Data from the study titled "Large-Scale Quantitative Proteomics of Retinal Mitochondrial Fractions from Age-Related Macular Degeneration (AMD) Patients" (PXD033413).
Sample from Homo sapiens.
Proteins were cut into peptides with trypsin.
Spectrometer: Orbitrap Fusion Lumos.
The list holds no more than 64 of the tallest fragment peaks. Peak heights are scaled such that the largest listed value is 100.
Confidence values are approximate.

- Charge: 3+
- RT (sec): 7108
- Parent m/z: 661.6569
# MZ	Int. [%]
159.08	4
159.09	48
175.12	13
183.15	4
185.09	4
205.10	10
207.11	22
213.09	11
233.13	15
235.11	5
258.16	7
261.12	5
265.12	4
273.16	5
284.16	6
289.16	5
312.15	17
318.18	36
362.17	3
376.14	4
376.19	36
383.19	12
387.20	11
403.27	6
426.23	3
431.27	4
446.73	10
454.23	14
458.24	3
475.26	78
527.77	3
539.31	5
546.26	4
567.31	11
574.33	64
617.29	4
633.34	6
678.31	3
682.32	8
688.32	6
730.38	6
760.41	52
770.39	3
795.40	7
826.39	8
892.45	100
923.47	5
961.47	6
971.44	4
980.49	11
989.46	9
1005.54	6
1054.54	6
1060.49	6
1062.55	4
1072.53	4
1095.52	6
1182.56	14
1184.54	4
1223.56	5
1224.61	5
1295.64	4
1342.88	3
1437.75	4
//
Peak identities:
175.12: y1 +R
289.16: y2 +N
376.19: y3 +S
475.26: y4 +V
574.33: y5 +V
760.41: y6 +W
923.47: y7 +Y
980.49: y8 +G
1095.52: y9 +D
1182.56: y10 +S
1295.64: y11 +L
826.39: y15++
235.11: b2 +AY
546.26: b5 +PDV
617.29: b6 +A
688.32: b7 +A
1060.49: b11
1223.56: b12 +Y
458.24: y4-NH3
207.11: a2
185.09: int PD-CO
213.09: int PD
233.13: int YP-CO
261.12: int YP
312.15: int PDV
383.19: int PDVA
454.23: int PDVAA
567.31: int PDVAAL
159.09: W immonium
Sequence: AYPDVAALSDGYWVVSNR
Estimated confidence: secure
Alternatives: none close
Chemical formula: C90H131N23O28; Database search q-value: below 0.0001; From protein: Tripeptidyl-peptidase 1 (TPP1, O14773); Residues: 448-465; Protein's organism: Homo sapiens; Measured neutral mass: 1981.949 Da; Order taken from the database: A1-Y2, D4-V5
Likely interfering peptide: FGLLPLSMTSTR, charge 2, m/z 661.86; its peaks: b2 205.10, b3 318.18, y6 682.32, y7 795.40, y8 892.45, y9 1005.54